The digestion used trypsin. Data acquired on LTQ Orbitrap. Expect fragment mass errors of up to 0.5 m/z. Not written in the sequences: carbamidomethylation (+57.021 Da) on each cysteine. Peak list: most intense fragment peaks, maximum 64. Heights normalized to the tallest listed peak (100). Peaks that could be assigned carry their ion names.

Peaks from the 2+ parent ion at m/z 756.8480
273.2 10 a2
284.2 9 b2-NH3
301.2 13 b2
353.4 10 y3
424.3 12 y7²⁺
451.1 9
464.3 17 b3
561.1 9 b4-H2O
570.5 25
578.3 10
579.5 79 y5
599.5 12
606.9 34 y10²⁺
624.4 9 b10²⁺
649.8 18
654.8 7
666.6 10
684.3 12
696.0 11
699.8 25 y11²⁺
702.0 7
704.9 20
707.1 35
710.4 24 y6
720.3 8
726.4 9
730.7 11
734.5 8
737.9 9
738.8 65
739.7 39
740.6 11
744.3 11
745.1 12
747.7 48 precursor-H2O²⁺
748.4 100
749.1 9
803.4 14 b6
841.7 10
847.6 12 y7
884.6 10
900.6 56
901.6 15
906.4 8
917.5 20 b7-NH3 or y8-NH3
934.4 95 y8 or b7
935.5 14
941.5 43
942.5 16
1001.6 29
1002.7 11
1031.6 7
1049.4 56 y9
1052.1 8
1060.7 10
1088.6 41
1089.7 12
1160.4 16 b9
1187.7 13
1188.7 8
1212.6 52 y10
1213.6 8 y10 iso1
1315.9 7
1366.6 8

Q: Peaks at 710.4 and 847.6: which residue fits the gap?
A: With a residue mass of 137.1, histidine (H) matches the gap of 137.2.

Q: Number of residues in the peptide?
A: The peptide has 12 residues.

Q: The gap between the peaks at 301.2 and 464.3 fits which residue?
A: Spacing 163.1 -> tyrosine (Y), residue mass 163.1.

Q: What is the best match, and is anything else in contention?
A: {"NWYDSHMPESLK[+6.0201]": 0.99}

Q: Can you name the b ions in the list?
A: b2, b3, b6, b9 and b10.

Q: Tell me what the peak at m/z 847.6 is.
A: Peak at m/z 847.6, assigned y7: the last 7 residues (HMPESLK), charge 1+.